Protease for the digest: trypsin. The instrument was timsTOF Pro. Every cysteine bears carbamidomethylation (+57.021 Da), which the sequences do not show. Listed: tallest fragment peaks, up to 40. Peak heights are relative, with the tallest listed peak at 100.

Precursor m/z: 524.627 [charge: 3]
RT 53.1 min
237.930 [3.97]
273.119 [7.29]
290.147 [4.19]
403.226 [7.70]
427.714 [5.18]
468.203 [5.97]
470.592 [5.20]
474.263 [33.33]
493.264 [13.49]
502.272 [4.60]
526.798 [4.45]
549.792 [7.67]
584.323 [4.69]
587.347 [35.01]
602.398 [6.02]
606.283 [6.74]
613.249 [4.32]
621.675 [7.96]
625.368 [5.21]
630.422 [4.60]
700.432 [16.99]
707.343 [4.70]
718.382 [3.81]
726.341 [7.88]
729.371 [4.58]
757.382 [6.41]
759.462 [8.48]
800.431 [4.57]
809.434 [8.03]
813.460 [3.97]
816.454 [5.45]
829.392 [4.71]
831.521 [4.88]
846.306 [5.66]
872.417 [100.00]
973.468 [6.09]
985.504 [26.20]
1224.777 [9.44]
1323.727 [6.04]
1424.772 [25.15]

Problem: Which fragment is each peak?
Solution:
y2 290.147
y3 403.226
y4 474.263
y5 587.347
y6 700.432
y11(2+) 584.323
y12 1323.727
y13 1424.772
b4 502.272
b7 757.382
b8 872.417
b9 985.504
b10(2+) 549.792
y2-NH3 273.119
b8-H2O(2+) 427.714
int PPTGD 468.203

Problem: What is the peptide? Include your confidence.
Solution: FTRPPTGDILAIDR
Posterior probability: 99%

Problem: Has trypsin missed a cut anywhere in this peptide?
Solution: Zero.

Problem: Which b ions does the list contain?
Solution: b4, b7, b8, b9 and b10.